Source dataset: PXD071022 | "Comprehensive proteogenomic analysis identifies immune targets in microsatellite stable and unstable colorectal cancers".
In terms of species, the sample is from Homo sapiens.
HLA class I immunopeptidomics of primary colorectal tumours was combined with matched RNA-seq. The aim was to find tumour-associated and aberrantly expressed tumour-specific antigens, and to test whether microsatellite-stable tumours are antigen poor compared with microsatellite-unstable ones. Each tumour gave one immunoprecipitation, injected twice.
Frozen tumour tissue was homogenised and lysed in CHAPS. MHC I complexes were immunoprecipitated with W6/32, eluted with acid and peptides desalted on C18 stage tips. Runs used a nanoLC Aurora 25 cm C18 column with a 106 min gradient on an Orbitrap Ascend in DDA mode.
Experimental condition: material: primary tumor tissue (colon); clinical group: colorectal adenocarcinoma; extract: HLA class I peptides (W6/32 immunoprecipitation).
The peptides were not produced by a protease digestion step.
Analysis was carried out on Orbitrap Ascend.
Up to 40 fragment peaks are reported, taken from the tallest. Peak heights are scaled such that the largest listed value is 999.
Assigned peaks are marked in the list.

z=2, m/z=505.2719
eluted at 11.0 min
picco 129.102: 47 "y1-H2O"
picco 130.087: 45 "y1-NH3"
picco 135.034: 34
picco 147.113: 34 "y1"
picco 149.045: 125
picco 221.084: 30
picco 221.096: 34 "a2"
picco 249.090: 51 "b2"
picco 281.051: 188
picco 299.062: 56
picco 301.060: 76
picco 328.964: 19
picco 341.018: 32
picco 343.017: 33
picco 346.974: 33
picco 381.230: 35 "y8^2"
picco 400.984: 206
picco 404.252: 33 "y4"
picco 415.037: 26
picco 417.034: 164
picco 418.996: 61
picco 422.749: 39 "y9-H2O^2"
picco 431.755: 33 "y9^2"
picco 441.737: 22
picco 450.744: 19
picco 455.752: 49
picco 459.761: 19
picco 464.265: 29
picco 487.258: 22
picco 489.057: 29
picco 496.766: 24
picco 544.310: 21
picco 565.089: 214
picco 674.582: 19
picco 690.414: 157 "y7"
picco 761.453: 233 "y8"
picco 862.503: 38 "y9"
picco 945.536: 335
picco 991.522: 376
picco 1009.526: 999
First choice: M[+15.9949]TAGKTGTVK - 99%
Modified residues: oxidation on M1; Molecular formula: C41H76N12O15S; Monoisotopic mass: 1008.5274 Da; Mass error: +1.8 ppm; Bond coverage: 5 of 9; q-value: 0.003; Source protein: Propionyl-CoA carboxylase alpha chain, mitochondrial (PCCA, P05165); Protein's organism: Homo sapiens; Precursor neutral mass: 1008.529 Da